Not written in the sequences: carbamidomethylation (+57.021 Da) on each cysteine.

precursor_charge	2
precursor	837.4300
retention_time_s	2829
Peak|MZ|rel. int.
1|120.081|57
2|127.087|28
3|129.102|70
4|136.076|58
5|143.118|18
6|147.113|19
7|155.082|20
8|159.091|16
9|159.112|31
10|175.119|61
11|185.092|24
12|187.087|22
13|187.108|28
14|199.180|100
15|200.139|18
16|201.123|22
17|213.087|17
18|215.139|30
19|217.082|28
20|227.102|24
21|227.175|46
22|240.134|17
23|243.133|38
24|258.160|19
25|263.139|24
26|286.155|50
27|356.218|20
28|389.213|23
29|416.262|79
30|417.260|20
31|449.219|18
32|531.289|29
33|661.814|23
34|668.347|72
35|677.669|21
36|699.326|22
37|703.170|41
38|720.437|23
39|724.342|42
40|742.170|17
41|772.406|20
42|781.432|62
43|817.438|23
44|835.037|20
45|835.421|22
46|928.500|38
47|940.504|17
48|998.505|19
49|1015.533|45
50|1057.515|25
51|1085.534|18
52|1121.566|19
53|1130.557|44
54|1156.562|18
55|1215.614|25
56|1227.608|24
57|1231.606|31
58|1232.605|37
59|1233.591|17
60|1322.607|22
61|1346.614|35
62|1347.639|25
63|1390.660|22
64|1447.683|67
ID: LITDTDSFLHDAGLR [very high, 99%]
Error: +2.0 ppm
Intensity explained: 44%
Backbone bonds with an ion: 10 of 14
Source protein: Microtubule cross-linking factor 1 (MTCL1, Q9Y4B5)
Protein's organism: Homo sapiens
Observed mass: 1672.845 Da
Residues the ladder does not order: T3-D4, A12-L14
Peak annotations: 175.119 y1, 416.262 y4, 531.289 y5, 668.347 y6, 781.432 y7, 928.500 y8, 1015.533 y9, 1130.557 y10, 1231.606 y11, 1447.683 y13, 724.342 y13²⁺, 227.175 b2, 998.505 y9-NH3, 199.180 a2, 215.139 internal-IT, 217.082 internal-TD, 120.081 imm(F), 1232.605 y11 13C

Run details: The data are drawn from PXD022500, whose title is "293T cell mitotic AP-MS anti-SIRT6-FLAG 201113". The sample was taken from Homo sapiens. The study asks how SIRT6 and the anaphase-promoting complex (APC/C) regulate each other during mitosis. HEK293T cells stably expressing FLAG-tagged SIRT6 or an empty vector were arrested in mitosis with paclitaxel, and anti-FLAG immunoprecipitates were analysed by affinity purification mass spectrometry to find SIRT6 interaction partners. Recorded for this sample: strain: HEK293T; material: cells; treatment: paclitaxel (mitotic arrest); time: mitosis; medium: DMEM with 10% fetal bovine serum; extract: anti-FLAG immunoprecipitation, in-gel digest. The digest was prepared with trypsin. How were the spectra acquired? On Q Exactive HF, using HCD.